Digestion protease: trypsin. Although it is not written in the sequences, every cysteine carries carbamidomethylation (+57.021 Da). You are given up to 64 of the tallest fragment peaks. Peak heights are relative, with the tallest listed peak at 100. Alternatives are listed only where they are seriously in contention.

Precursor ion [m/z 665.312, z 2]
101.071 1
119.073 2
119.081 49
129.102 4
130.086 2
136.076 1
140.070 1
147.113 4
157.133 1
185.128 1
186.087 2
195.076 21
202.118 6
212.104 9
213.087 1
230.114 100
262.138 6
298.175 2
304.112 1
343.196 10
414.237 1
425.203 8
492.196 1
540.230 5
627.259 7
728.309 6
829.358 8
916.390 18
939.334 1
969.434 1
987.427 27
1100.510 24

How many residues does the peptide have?
It has 12 residues.

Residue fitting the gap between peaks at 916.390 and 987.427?
That is a gap of 71.037, so it matches alanine (A) (residue mass 71.037).

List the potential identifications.
TQIASTTSDYDK
Confidence in the match: firm, 99%
Next best: none

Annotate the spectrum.
b(2)+	230.114
y(9)+	987.427
y(10)+	1100.510
y(8)+	916.390
b(3)+	343.196
b(2)-H2O+	212.104
y(3)+	425.203
y(7)+	829.358
y(5)+	627.259
y(2)+	262.138
a(2)+	202.118
y(6)+	728.309
y(4)+	540.230
y(1)+	147.113
y(1)-H2O+	129.102
y(1)-NH3+	130.086
int TSD	304.112
imm(Y)	136.076
b(4)+	414.237
int IA	185.128
int IA-CO	157.133
imm(Q)	101.071
b(2)-NH3+	213.087

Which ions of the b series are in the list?
b2, b3 and b4.

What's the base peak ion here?
m/z 230.114 = b(2)+; the first 2 residues (TQ), charge 1+.

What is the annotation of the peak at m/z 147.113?
At m/z 147.113: y(1)+, corresponding to the last residue (K), charge 1+.